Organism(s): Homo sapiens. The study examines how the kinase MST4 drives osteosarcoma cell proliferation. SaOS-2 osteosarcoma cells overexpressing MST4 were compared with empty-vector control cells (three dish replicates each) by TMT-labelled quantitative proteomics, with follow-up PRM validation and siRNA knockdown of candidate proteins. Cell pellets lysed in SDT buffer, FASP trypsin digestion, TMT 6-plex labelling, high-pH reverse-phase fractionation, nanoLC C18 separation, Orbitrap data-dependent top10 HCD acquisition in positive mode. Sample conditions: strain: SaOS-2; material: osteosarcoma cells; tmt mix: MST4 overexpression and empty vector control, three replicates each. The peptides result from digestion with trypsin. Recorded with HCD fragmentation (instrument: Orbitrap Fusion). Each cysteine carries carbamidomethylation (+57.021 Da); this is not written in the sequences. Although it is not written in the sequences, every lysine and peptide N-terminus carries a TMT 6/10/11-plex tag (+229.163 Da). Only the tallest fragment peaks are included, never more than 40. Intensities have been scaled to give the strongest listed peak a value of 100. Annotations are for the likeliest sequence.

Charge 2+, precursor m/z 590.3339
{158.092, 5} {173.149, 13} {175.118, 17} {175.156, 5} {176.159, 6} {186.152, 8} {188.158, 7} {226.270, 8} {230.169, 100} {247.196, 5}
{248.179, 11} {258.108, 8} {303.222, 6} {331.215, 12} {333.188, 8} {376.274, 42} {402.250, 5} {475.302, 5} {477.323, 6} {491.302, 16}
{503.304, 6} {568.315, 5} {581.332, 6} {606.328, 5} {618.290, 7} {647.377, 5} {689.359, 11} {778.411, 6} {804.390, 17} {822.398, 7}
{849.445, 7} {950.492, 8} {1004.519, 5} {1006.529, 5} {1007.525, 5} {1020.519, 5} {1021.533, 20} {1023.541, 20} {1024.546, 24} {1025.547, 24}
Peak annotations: y1 = 376.274; y2 = 491.302; y3 = 606.328; y5 = 778.411; y6 = 849.445; b1 = 331.215; b2 = 402.250; b3 = 503.304; b5 = 689.359; b6 = 804.390; a1 = 303.222; a3 = 475.302; precursor-18^2 = 581.332; intact tag = 230.169
Leading candidate: TATADDK
Confidence: 99%
Modified residues: only the fixed ones
Error: -1.4 ppm